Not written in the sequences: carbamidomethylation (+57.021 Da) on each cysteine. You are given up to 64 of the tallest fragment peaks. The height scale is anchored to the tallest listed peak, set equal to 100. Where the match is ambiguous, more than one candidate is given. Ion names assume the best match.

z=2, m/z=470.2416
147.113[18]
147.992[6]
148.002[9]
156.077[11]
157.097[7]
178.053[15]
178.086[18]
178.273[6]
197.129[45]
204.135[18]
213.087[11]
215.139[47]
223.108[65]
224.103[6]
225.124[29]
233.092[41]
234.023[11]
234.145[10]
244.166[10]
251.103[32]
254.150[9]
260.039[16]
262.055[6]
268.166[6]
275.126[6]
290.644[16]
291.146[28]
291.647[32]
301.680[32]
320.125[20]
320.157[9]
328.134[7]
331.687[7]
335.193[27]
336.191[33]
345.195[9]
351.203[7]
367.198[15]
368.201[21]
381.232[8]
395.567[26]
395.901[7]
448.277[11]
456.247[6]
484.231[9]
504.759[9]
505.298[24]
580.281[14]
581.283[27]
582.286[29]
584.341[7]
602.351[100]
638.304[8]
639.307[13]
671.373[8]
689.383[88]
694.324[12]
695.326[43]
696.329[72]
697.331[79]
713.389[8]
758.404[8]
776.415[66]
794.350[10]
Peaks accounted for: 602.351 y6 | 689.383 y7 | 776.415 y8 | 223.108 a2 | 215.139 internal-LT | 197.129 internal-LT-H2O | 233.092 b2-H2O | 336.191 y7-H2O^2+ | 301.680 y6^2+ | 251.103 b2 | 335.193 y3 | 505.298 y5 | 320.125 b3-H2O | 147.113 y1 | 448.277 y4 | 234.145 y2 | 345.195 y7^2+ | 671.373 y7-H2O | 758.404 y8-H2O | 584.341 y6-H2O | 456.247 internal-PGLTS | 268.166 internal-PGL
Possible sequences:
1. YSSPGLTSK, probability 0.99
Calculated mass: 938.4709 Da; Precursor mass error: -2.4 ppm; Share of listed intensity explained: 50%; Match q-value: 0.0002; Residues whose order the peaks leave open: none

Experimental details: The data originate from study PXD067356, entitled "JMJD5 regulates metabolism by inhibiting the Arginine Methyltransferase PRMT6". The study covers Homo sapiens and Mus musculus. Recorded for this sample: genotype: JMJD5 catalytically dead mutant. The protease used was trypsin. The fragmentation method was HCD, and the measurements were made on Orbitrap Fusion Lumos.